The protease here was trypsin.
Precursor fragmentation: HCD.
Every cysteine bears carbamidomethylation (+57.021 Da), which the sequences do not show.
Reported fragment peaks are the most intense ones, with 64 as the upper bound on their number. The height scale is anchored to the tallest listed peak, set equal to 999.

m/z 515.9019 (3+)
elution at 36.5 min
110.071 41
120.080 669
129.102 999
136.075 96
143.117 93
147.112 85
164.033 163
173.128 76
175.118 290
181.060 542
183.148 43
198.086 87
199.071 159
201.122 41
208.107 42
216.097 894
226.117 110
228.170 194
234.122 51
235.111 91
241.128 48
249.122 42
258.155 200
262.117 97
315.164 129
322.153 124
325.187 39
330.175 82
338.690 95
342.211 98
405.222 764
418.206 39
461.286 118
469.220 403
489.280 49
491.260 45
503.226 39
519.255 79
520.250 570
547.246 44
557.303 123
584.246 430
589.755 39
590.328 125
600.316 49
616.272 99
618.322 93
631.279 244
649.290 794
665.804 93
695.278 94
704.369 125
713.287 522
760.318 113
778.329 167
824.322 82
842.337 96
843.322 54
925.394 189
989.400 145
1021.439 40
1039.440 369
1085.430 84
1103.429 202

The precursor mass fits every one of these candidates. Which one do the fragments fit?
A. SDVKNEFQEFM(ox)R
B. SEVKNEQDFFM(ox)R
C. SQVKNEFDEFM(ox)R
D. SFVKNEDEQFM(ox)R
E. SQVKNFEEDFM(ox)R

SQVKNFEEDFM(ox)R, listed as E.

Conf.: secure, 99%
Peaks accounted for:
b2: 216.097
y5-CH4SO: 649.290
y3-CH4SO: 405.222
imm. F: 120.080
y4-CH4SO: 520.250
y5: 713.287
y4: 584.246
y3: 469.220
y8-CH4SO: 1039.440
y1: 175.118
y8: 1103.429
y2-CH4SO: 258.155
int VK: 228.170
y7-CH4SO: 925.394
y6-CH4SO: 778.329
b2-NH3: 199.071
y7: 989.400
b3: 315.164
b6: 704.369
y2: 322.153
b5: 557.303
y9++: 616.272
int VKN: 342.211
int NF: 262.117
y6: 842.337
y5-H2O: 695.278
y10++: 665.804
y3++: 235.111
b2-H2O: 198.086
y8-H2O: 1085.430
y6-H2O: 824.322
int KNFE: 519.255
int NF-CO: 234.122
int VKNF: 489.280